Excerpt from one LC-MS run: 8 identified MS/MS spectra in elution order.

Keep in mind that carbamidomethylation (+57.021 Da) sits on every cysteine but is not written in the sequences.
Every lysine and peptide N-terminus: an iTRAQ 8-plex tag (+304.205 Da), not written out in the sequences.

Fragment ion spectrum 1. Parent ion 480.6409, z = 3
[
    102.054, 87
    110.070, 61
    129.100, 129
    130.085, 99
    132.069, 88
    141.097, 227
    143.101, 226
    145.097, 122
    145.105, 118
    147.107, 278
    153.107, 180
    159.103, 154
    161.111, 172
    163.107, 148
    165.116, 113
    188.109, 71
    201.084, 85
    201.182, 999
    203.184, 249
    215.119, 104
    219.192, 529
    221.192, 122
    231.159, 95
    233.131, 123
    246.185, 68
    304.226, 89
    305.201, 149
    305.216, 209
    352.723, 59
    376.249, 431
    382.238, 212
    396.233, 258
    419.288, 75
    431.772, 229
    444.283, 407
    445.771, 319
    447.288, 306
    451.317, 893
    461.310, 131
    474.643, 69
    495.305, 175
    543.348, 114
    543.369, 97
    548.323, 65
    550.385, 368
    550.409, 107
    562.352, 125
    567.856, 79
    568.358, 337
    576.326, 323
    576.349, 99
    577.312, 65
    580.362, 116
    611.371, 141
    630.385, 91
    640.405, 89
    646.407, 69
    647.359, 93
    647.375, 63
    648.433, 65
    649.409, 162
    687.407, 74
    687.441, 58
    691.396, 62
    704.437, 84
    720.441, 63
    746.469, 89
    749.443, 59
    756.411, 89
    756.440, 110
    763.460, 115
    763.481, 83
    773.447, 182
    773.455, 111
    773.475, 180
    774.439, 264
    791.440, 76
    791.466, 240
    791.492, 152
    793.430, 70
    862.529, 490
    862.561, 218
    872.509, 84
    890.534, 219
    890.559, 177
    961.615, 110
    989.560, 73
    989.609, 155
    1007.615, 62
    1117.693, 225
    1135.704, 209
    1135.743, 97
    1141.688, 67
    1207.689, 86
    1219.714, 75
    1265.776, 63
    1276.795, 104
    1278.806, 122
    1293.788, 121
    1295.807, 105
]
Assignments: y1 at 451.317 | y6-H2O at 862.529 | y2 at 550.385 | b6++ at 445.771 | b5-NH3 at 774.439 | b5++ at 396.233 | b5 at 791.466 | y6-H2O++ at 431.772 | b6 at 890.534 | b7++ at 495.305 | b7 at 989.609 | b1 at 461.310 | b2-NH3 at 543.348 | b5-H2O at 773.455 | b1++ at 231.159 | b3-NH3 at 630.385 | b4 at 704.437 | b4-NH3 at 687.407 | parent-H2O+++ at 474.643 | b4++ at 352.723
Best candidate: RVSGSVVK (0.98)
Modifications: only the fixed ones

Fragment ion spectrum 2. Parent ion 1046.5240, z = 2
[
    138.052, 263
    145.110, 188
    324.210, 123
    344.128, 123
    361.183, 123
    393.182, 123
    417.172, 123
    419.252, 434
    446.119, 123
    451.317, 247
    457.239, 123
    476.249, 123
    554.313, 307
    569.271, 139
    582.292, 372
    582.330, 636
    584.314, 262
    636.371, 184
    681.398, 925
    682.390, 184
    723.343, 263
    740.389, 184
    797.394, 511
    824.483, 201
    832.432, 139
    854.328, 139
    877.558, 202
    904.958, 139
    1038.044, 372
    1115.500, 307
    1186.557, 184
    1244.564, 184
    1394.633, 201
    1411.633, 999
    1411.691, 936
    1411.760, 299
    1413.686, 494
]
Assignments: y13 at 1411.691 | b3 at 681.398 | b2 at 582.330 | y8 at 797.394 | b1 at 419.252 | a2 at 554.313 | y7-NH3 at 723.343 | y13-NH3 at 1394.633 | y11 at 1186.557 | y3 at 361.183
Best candidate: NYVPQQNFGPPGQGER (0.90)
Modifications: only the fixed ones

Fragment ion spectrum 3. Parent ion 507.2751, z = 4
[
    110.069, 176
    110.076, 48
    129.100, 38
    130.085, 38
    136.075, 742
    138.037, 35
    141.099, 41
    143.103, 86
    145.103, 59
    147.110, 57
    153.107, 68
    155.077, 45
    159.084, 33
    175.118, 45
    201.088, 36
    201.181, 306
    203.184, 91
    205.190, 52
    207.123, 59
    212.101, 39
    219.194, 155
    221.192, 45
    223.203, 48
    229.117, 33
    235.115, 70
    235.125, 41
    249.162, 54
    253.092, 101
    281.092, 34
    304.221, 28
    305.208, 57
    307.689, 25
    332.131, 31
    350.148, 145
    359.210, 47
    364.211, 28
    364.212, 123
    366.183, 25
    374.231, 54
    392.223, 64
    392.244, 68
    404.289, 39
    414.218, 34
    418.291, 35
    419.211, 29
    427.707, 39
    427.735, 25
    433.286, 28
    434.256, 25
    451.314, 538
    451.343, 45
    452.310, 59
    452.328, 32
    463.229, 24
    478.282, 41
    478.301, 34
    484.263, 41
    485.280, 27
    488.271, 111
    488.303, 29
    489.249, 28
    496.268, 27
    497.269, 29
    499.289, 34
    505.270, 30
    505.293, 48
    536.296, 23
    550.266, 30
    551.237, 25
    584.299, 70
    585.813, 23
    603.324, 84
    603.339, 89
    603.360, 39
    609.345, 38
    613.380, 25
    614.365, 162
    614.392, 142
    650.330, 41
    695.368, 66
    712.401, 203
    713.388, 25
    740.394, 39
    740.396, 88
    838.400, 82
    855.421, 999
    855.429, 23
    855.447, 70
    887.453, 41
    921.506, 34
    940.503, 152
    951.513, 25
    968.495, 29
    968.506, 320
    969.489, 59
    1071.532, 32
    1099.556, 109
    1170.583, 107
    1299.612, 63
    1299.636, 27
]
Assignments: imm(Y) at 136.075 | y1 at 451.314 | b6 at 968.506 | a4 at 712.401 | imm(H) at 110.069 | int(PHD) at 350.148 | y2 at 614.392 | b2-H2O at 488.271 | b7 at 1099.556 | b8 at 1170.583 | b3 at 603.339 | b4 at 740.396 | b5-NH3 at 838.400 | b1 at 392.244 | b9++ at 650.330 | a2 at 478.301 | b5-H2O++ at 419.211 | b9 at 1299.636 | y2++ at 307.689 | int(PHDI) at 463.229 | b5 at 855.429
Best candidate: SNPHDIMAEIYK (0.99)
Modifications: only the fixed ones

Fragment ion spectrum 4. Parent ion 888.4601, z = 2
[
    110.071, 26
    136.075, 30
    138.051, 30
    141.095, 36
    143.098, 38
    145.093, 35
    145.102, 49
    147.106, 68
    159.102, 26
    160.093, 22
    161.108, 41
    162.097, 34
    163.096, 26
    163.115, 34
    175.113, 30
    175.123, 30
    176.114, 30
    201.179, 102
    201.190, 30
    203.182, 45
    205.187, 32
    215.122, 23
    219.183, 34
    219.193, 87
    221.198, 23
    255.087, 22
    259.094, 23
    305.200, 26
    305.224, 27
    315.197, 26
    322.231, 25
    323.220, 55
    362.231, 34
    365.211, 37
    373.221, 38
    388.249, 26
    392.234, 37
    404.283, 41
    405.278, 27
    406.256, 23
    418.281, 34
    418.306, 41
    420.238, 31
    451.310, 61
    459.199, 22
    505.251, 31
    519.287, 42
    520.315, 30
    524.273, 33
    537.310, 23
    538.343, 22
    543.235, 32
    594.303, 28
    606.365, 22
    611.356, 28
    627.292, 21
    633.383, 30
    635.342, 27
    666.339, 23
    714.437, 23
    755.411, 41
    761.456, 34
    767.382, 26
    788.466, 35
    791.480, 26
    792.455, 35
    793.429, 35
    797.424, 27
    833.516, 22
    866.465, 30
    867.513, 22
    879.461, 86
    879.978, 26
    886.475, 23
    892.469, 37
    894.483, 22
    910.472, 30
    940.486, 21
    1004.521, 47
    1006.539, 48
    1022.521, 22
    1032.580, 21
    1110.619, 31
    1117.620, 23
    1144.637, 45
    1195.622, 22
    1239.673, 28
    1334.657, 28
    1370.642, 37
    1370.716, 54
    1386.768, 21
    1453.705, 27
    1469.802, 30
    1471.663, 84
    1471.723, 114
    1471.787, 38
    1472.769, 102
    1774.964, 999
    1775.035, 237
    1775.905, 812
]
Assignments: parent at 1775.905 | parent-H2O++ at 879.461 | b2-H2O at 519.287 | y12 at 1370.642 | y8-H2O at 892.469 | y4 at 524.273 | b5 at 866.465 | y8 at 910.472 | b4 at 767.382 | b1 at 406.256 | b2 at 537.310 | b3 at 666.339
Best candidate: TMETVGLSETFTR (0.90)
Modifications: only the fixed ones

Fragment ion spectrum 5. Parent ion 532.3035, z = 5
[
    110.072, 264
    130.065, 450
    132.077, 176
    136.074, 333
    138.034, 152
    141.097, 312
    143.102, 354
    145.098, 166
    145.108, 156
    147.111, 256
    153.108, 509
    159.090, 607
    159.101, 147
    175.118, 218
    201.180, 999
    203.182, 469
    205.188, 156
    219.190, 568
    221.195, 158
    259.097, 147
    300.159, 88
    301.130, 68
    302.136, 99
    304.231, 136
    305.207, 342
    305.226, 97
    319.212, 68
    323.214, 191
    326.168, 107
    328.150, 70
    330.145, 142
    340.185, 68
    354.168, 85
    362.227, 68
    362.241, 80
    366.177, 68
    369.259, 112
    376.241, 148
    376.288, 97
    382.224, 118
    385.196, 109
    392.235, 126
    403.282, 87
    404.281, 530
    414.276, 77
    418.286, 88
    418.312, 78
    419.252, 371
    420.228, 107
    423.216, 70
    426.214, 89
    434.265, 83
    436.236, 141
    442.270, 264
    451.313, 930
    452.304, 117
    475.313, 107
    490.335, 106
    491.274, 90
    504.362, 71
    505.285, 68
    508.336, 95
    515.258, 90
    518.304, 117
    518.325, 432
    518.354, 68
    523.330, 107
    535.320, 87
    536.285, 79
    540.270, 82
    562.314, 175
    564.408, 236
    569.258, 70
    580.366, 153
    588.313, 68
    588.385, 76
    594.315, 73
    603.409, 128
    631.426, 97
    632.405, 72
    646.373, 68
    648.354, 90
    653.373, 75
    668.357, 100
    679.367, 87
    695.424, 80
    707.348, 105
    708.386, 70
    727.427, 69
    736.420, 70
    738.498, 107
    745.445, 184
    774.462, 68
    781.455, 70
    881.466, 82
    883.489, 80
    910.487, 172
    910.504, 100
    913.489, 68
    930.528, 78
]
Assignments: y1 at 451.313 | imm(W) at 159.090 | b1 at 404.281 | b2 at 518.325 | b4 at 745.445 | y2 at 580.366 | a3 at 603.409 | a2 at 490.335 | a1 at 376.288 | b6 at 930.528 | b4-H2O at 727.427 | b6-NH3 at 913.489
Best candidate: VNINANWVESVKDEK (0.90)
Modifications: only the fixed ones

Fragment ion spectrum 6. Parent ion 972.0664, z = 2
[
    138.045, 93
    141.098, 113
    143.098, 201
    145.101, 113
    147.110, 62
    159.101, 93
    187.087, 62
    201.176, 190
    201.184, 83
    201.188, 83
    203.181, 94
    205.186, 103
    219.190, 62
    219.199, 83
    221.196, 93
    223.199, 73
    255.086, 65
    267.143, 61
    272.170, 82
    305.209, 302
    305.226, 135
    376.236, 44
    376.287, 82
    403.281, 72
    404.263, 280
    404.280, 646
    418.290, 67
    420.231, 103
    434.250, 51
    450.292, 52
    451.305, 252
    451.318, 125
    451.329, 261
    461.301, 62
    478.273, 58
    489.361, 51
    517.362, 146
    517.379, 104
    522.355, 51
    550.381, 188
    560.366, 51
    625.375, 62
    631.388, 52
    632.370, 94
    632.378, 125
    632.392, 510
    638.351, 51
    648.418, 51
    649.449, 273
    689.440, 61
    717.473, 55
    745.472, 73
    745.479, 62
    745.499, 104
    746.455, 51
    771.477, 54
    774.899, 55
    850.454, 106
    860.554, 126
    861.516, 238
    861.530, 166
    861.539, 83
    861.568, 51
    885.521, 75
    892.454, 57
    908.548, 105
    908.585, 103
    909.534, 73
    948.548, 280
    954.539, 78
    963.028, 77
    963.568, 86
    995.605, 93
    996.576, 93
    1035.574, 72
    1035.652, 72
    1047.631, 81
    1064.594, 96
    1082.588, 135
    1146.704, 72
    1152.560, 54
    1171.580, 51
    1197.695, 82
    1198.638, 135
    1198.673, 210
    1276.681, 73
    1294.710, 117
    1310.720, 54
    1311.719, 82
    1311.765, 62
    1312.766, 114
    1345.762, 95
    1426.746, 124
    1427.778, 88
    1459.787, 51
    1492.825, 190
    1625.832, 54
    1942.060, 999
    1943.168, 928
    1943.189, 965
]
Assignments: b1 at 404.280 | b3 at 632.392 | y6 at 948.548 | y3 at 649.449 | y8 at 1198.673 | b11 at 1492.825 | y2 at 550.381 | b2 at 517.362 | b7 at 1082.588 | y1 at 451.318 | y10 at 1426.746 | y9-NH3 at 1294.710 | b5 at 908.548 | b7-H2O at 1064.594 | parent-NH3++ at 963.568 | y5 at 861.539 | a1 at 376.287 | b9-H2O at 1276.681 | b4 at 745.479 | y9 at 1311.765 | a2 at 489.361
Best candidate: VIDLYSSPDVVK (0.99)
Modifications: only the fixed ones

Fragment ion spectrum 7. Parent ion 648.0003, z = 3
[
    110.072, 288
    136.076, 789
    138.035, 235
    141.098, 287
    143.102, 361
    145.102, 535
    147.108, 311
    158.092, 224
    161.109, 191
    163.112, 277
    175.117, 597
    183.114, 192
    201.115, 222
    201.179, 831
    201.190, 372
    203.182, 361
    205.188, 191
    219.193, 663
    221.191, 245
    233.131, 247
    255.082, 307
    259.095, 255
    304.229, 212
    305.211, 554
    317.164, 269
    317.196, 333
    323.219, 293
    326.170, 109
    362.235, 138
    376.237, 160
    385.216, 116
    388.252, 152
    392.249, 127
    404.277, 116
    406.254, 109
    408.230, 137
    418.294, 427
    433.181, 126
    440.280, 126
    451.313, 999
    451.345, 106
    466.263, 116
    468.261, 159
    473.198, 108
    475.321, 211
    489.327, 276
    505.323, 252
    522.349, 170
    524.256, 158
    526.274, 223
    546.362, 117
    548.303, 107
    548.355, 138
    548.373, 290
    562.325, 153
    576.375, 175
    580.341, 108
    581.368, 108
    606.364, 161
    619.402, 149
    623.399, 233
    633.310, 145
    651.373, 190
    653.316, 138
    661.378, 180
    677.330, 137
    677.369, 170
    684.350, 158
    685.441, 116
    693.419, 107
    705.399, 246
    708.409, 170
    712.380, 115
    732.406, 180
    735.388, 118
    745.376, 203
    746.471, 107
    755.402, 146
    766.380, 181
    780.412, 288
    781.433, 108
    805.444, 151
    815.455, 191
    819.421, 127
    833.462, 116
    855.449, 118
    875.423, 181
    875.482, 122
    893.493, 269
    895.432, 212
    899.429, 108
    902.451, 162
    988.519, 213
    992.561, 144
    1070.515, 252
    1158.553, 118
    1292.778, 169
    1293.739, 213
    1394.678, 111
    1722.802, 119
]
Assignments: y1 at 175.117 | intact tag at 305.211 | y1-NH3 at 158.092 | y8++ at 526.274 | y7 at 895.432 | b10++ at 745.376 | b12-H2O++ at 875.423 | y6 at 766.380 | b3 at 677.369 | y4 at 524.256 | y10++ at 633.310 | b8++ at 653.316 | b1 at 362.235 | b7-H2O at 1158.553 | y11 at 1394.678 | b2 at 548.303
Best candidate: GWEVDREELAFMR (0.90)
Modifications: only the fixed ones

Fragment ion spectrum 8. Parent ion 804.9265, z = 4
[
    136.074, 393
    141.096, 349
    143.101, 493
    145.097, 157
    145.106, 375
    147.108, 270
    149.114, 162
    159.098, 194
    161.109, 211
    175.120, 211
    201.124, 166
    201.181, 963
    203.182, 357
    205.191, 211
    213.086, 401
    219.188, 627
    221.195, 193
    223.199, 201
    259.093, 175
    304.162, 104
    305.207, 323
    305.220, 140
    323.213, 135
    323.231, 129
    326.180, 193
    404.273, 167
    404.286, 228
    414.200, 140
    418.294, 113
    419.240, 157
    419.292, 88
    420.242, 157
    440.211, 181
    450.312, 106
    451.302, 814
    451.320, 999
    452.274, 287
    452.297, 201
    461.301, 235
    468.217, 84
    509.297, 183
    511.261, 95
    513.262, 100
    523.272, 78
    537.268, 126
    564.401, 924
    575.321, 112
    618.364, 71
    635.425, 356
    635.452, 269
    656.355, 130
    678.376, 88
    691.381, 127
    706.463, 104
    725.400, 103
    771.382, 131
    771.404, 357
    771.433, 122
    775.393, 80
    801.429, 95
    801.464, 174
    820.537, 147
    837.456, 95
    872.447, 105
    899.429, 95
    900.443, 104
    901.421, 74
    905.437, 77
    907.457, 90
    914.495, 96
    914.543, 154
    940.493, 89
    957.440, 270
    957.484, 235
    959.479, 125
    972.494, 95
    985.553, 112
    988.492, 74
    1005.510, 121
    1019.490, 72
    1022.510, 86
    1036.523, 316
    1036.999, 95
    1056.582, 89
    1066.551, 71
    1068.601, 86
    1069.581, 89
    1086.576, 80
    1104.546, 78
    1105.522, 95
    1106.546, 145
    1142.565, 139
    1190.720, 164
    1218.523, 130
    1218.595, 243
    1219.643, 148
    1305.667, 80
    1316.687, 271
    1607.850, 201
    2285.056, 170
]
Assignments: y1 at 451.320 | y2 at 564.401 | imm(Y) at 136.074 | b4 at 771.404 | b12++ at 1036.523 | b1 at 452.274 | b8 at 1218.595 | b2 at 509.297 | int(DLNA) at 414.200 | b14++ at 1142.565 | a5 at 872.447 | y4 at 706.463 | b5 at 900.443 | b10++ at 907.457 | b7 at 1104.546
Best candidate: FGFDEGFNYKEEPDLNAALK (0.99)
Modifications: only the fixed ones

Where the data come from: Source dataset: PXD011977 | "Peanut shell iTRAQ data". Species sampled: Arachis hypogaea. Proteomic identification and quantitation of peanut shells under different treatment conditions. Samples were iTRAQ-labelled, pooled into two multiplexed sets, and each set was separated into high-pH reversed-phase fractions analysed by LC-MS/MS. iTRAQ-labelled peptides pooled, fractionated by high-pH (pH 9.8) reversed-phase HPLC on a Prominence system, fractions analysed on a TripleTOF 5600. The peptides result from digestion with trypsin. Measurements were performed with TripleTOF 5600 as the instrument.